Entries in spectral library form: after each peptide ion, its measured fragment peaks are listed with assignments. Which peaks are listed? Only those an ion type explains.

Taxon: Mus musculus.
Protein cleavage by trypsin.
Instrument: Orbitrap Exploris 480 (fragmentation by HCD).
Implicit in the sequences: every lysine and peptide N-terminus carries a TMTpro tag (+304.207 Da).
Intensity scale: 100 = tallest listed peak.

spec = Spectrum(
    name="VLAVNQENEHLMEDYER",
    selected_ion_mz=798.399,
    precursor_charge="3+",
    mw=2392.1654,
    mass_to_charge=[101.072,102.056,110.072,112.088,136.076,158.093,175.119,214.119,223.156,226.083,243.109,244.093,249.099,251.151,267.109,293.114,304.162,305.214,372.152,376.119,376.288,381.153,404.283,450.200,467.226,517.369,546.745,560.413,582.254,588.407,659.480,687.476,693.287,711.297,711.374,719.887,801.519,842.338,929.578,955.422,1058.622,1092.482,1172.663,1203.514,1221.524,1301.708,1335.567,1446.601,1464.609,1689.687,1706.712],
    intensity=[9,6,63,4,9,6,44,5,9,8,10,4,6,10,5,3,4,7,5,4,11,5,36,4,67,44,9,5,21,100,4,52,3,17,4,8,24,61,8,56,7,35,4,5,10,9,16,4,8,3,6],
    ann=["immonium Q","immonium E","immonium H","immonium R-NH3","immonium Y","y1-NH3","y1","VN internal","HL-CO internal","EN-H2O internal","NQ internal","EN internal","EH-H2O internal","HL internal","EH internal","YE internal","y2","tag ion","NQE internal","MED internal","a1","NEH internal","b1","y3-NH3","y3","b2","y8++","a3","y4","b3","a4","b4","y5-H2O","y5","b10-NH3++","b10++","b5","y6","b6","y7","b7","y8","b8","y9-H2O","y9","b9","y10","y11-H2O","y11","y13-NH3","y13"]
)
Posterior probability: 99%

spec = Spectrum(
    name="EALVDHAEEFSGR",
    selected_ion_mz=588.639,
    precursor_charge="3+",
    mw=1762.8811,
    mass_to_charge=[110.072,112.087,120.081,158.093,175.119,209.104,225.099,232.141,253.094,302.146,305.214,319.173,434.257,466.242,466.715,485.271,505.295,590.384,595.285,618.380,706.317,717.448,724.328,795.365,832.476,932.424,1047.452,1146.518],
    intensity=[100,7,21,11,36,10,8,5,6,7,10,7,17,15,7,6,36,7,15,41,5,8,34,49,42,21,13,7],
    ann=["immonium H","immonium R-NH3","immonium F","y1-NH3","y1","HA internal","DH-CO internal","y2","DH internal","y3-NH3","tag ion","y3","b1","y4","y8++","b6++","b2","a3","y5","b3","y6-H2O","b4","y6","y7","b5","y8","y9","y10"]
)
Posterior probability: 90%

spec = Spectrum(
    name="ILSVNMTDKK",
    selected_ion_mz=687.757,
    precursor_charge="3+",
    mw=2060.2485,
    mass_to_charge=[305.214,390.304,418.299,442.315,451.321,531.384,600.406,618.416,672.896,699.475,717.485,822.487,831.529,883.625,962.569,1099.701,1178.645],
    intensity=[81,47,100,20,86,30,11,33,11,9,15,14,23,11,8,9,18],
    ann=["tag ion","a1","b1","y2++","y1","b2","b3-H2O","b3","y6++","b4-H2O","b4","y9++","b5","y2","b6","y4","b8"]
)
Posterior probability: 99%

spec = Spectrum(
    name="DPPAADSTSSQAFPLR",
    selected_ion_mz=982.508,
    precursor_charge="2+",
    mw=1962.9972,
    mass_to_charge=[120.081,141.102,169.097,175.119,211.145,240.134,266.150,305.214,337.188,355.161,368.230,385.256,420.242,452.215,515.299,517.295,532.325,539.247,603.363,685.387,724.364,731.421,772.891,818.453,871.451,905.486,1006.535,1075.558,1093.567,1208.595,1279.631,1350.668,1447.721,1526.764,1544.774],
    intensity=[1,1,2,8,2,1,1,7,2,2,6,7,74,5,2,3,2,1,3,2,3,1,17,3,2,3,4,2,32,6,5,7,9,11,100],
    ann=["immonium F","PA-CO internal","PA internal","y1","PL internal","PAA internal","PPA internal","tag ion","PPAA internal","PAAD internal","y3-NH3","y3","b1","PPAAD internal","y4-NH3","b2","y4","PPAADS internal","y5","b4","y14++","y6","y15++","y7","b6","y8","y9","y10-H2O","y10","y11","y12","y13","y14","y15-H2O","y15"]
)
Posterior probability: 99%